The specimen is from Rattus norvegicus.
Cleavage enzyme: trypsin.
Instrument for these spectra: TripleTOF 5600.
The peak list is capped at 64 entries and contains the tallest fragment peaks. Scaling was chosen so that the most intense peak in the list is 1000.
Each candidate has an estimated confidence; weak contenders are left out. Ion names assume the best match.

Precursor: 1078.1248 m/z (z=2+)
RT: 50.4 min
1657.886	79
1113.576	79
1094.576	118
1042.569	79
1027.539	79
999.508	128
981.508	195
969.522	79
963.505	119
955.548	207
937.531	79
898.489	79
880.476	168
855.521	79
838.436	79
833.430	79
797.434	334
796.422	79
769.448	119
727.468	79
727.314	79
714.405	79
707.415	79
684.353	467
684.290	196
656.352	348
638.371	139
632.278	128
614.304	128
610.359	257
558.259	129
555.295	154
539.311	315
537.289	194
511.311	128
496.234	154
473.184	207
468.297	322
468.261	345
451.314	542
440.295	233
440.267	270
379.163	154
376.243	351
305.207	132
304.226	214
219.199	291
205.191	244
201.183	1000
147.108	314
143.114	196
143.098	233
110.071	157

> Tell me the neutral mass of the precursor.
The neutral mass is 2154.235 Da, from (m/z − 1.00728) × 2.

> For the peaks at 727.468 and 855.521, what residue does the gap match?
The distance between the peaks is 128.053, which fits the residue mass of glutamine (Q), 128.059.

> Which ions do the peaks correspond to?
y1 +K(+304.21) (451.31), y3 +YI (727.47), y4 +Q (855.52), b3 +(+304.21)-YSE (684.35), b4 +L (797.43), b5 +T (898.49), b2-H2O (537.29), b5-H2O (880.48), b6-H2O (981.51), a3 (656.35), internal SQY (379.16)

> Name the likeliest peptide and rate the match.
(+304.21)-YSELTTLTSQYIK(+304.21)
Confidence: confident
Not ruled out: none found

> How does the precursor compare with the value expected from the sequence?
Theoretical m/z 1078.1090; mass error +14.7 ppm.

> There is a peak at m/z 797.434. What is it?
m/z 797.434 corresponds to b4, i.e. the first 4 residues (YSEL), charge 1+.

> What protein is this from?
Plectin (Plec, P30427), residues 1463 to 1475 (not unique: other genes encoding it, 1).